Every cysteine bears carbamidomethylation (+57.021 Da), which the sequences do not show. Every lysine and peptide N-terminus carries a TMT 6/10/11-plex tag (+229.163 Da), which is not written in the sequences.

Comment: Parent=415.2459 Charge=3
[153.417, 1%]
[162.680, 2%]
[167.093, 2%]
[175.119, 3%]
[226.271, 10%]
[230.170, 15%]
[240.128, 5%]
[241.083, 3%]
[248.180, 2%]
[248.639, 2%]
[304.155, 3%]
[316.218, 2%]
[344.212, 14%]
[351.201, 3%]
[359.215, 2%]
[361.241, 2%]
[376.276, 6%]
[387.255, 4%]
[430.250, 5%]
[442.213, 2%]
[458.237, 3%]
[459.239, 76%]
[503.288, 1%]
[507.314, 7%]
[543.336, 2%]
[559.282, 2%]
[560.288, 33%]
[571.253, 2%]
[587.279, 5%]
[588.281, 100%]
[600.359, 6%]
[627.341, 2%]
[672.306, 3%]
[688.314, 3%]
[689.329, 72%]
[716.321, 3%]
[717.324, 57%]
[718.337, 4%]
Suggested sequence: EAIGHMK
Reliability: high, 90%
Calculated monoisotopic mass: 1242.7160 Da
Explained intensity: 10%
Bonds covered: 6 of 6
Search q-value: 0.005
Source protein: tRNA pseudouridine synthase Pus10 (PUS10, Q3MIT2)
Precursor neutral mass: 1242.716 Da
Residues the ladder does not order: none
Marked peaks: {"y1": 376.276, "y2": 507.314, "y4++": 351.201, "b1": 359.215, "b2": 430.250, "b3": 543.336, "b4": 600.359, "y3-NH3": 627.341, "cleaved tag": 230.170}

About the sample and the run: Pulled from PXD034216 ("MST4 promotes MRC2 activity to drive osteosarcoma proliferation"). Derived from Homo sapiens. Proteins were proteolysed with trypsin. Spectra were recorded on Orbitrap Fusion using HCD fragmentation.